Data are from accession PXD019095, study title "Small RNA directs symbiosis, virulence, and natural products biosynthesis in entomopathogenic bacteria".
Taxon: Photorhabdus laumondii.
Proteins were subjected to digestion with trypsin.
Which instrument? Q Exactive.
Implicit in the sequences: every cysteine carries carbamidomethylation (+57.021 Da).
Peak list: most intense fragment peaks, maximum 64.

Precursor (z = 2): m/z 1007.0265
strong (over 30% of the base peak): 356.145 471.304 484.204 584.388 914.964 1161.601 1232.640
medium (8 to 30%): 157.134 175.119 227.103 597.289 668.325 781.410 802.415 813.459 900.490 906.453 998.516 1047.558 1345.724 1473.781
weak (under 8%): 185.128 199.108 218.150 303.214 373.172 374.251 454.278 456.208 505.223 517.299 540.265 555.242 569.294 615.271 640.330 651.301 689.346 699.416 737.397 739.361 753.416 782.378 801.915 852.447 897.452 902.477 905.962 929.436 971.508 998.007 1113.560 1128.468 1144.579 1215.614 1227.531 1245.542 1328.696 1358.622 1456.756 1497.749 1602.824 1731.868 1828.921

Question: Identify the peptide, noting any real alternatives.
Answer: ALPEEQLANFSNDIPAKR
Chance of being right: 0.99
Other possibilities: none

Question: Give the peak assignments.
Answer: a2 at 157.134, y1 at 175.119, b2 at 185.128, internal PE-CO at 199.108, internal PE at 227.103, y2 at 303.214, internal PEE at 356.145, y3 at 374.251, y4-NH3 at 454.278, y4 at 471.304, internal PEEQ at 484.204, b5 at 540.265, y5 at 584.388, internal PEEQL at 597.289, a6 at 640.330, b6-NH3 at 651.301, b6 at 668.325, y6 at 699.416, y13++ at 737.397, a7 at 753.416, b7 at 781.410, y14++ at 801.915, y14++ isotope at 802.415, y7 at 813.459, b8 at 852.447, y8 at 900.490, y16-H2O++ at 905.962, y16-NH3++ at 906.453, y16++ at 914.964, y17++ at 971.508, p-NH3++ at 998.516, y9 at 1047.558, b10 at 1113.560, y10-NH3 at 1144.579, y10 at 1161.601, y11-NH3 at 1215.614, y11 at 1232.640, y12-NH3 at 1328.696, y12 at 1345.724, y13-NH3 at 1456.756, y13 at 1473.781, y14 at 1602.824, y15 at 1731.868, y16 at 1828.921

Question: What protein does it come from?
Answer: 3-oxoacyl-[acyl-carrier-protein] reductase (fabG, A0A6L9JFR1), residues 191 to 208.

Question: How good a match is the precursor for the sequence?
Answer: The m/z should be 1007.0236 in theory, so the error is +2.9 ppm.